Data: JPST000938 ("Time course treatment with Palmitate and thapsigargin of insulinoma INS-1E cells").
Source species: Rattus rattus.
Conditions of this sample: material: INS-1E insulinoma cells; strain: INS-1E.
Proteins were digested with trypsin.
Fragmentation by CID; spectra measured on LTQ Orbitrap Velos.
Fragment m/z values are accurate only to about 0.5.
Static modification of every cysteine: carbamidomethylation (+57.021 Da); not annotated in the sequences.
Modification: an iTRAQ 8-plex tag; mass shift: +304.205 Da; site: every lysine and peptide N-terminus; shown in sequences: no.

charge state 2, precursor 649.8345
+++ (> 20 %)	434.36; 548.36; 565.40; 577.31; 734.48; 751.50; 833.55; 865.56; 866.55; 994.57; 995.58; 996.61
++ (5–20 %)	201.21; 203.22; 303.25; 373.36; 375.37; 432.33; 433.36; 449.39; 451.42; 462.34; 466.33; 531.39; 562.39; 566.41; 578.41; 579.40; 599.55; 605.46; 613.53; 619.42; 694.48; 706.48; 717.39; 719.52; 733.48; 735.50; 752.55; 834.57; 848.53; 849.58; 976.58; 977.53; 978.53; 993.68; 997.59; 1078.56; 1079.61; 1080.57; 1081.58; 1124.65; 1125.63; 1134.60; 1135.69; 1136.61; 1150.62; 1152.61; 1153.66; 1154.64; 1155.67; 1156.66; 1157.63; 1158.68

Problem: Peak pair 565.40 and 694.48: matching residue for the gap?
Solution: The step is 129.08; glutamate (E) has residue mass 129.04 and matches it.

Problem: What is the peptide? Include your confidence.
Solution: ENGEVYQR
Conf.: 99%

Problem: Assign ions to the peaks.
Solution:
- y2 +QR, 303.25
- y3 +Y, 466.33
- y4 +V, 565.40
- y5 +E, 694.48
- y6 +G, 751.50
- y7 +N, 865.56
- b1 +E, 434.36
- b2 +N, 548.36
- b3 +G, 605.46
- b4 +E, 734.48
- b5 +V, 833.55
- b6 +Y, 996.61
- b7 +Q, 1124.65
- y3-17, 449.39
- y6-18, 733.48
- y7-17, 848.53
- b2-17, 531.39
- b4-17, 717.39
- a3, 577.31
- a4, 706.48
- y4 isotope, 566.41
- b4 isotope, 735.50
- y6 isotope, 752.55
- b5 isotope, 834.57
- y7-17 isotope, 849.58
- y7 isotope, 866.55
- b6 isotope, 997.59
- b7 isotope, 1125.63

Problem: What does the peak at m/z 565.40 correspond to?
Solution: The signal at m/z 565.40 corresponds to y4, namely the last 4 residues (VYQR), charge 1+.